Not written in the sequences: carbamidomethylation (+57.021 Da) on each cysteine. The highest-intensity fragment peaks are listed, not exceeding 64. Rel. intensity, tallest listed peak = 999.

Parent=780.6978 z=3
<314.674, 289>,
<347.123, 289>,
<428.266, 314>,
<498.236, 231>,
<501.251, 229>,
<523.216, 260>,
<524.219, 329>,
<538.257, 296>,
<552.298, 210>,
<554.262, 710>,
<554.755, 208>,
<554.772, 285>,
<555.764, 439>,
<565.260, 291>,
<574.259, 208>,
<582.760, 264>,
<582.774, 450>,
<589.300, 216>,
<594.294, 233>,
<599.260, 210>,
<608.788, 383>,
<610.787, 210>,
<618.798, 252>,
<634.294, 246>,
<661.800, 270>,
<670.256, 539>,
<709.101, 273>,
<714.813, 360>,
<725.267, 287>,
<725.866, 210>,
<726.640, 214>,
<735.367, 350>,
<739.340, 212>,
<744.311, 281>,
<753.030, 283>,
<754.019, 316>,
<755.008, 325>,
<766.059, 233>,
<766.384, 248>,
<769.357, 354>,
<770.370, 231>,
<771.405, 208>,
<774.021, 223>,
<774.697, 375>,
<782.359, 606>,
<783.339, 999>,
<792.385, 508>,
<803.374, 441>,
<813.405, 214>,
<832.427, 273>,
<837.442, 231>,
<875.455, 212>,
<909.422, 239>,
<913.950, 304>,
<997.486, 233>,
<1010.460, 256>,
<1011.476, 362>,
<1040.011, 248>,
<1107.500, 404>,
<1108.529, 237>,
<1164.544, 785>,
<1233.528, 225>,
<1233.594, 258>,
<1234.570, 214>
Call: KIWCFGPEGTGPNLLM[+15.9949]DCTK - 0.99
Modified residues: oxidation on M16
Chemical formula: C102H158N26O31S3
Theoretical neutral mass: 2339.0748 Da
Error: -1.4 ppm
Bond coverage: 11 of 19
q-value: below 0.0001
Observed mass: 2339.072 Da
Order not shown by the fragments: K1-W3, C4-F5, P7-E8, N13-L14, D17-K20
Matched peaks:
<314.674, 289> <?>,
<347.123, 289> <?>,
<428.266, 314> <b3>,
<498.236, 231> <?>,
<501.251, 229> <?>,
<523.216, 260> <y4>,
<524.219, 329> <?>,
<538.257, 296> <b9(2+)>,
<552.298, 210> <?>,
<554.262, 710> <y9(2+)>,
<554.755, 208> <?>,
<554.772, 285> <?>,
<555.764, 439> <?>,
<565.260, 291> <?>,
<574.259, 208> <y10-NH3(2+)>,
<582.760, 264> <?>,
<582.774, 450> <y10(2+)>,
<589.300, 216> <?>,
<594.294, 233> <?>,
<599.260, 210> <?>,
<608.788, 383> <b11-NH3(2+)>,
<610.787, 210> <?>,
<618.798, 252> <?>,
<634.294, 246> <?>,
<661.800, 270> <y12(2+)>,
<670.256, 539> <y5>,
<709.101, 273> <?>,
<714.813, 360> <?>,
<725.267, 287> <?>,
<725.866, 210> <?>,
<726.640, 214> <?>,
<735.367, 350> <b5>,
<739.340, 212> <?>,
<744.311, 281> <?>,
<753.030, 283> <?>,
<754.019, 316> <?>,
<755.008, 325> <?>,
<766.059, 233> <?>,
<766.384, 248> <?>,
<769.357, 354> <?>,
<770.370, 231> <b14-H2O(2+)>,
<771.405, 208> <?>,
<774.021, 223> <?>,
<774.697, 375> <prec-H2O(3+)>,
<782.359, 606> <?>,
<783.339, 999> <y6>,
<792.385, 508> <b6>,
<803.374, 441> <y15(2+)>,
<813.405, 214> <?>,
<832.427, 273> <y7-CH4SO>,
<837.442, 231> <?>,
<875.455, 212> <?>,
<909.422, 239> <b16(2+)>,
<913.950, 304> <?>,
<997.486, 233> <?>,
<1010.460, 256> <y8>,
<1011.476, 362> <?>,
<1040.011, 248> <?>,
<1107.500, 404> <y9>,
<1108.529, 237> <?>,
<1164.544, 785> <y10>,
<1233.528, 225> <?>,
<1233.594, 258> <b11>,
<1234.570, 214> <?>

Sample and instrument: Biological source: Adineta vaga. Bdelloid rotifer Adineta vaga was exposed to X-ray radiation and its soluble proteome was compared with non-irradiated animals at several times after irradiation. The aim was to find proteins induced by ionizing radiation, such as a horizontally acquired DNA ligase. Experimental condition: material: whole animal soluble protein extract. The protease here was trypsin. Instrument of acquisition: timsTOF Pro.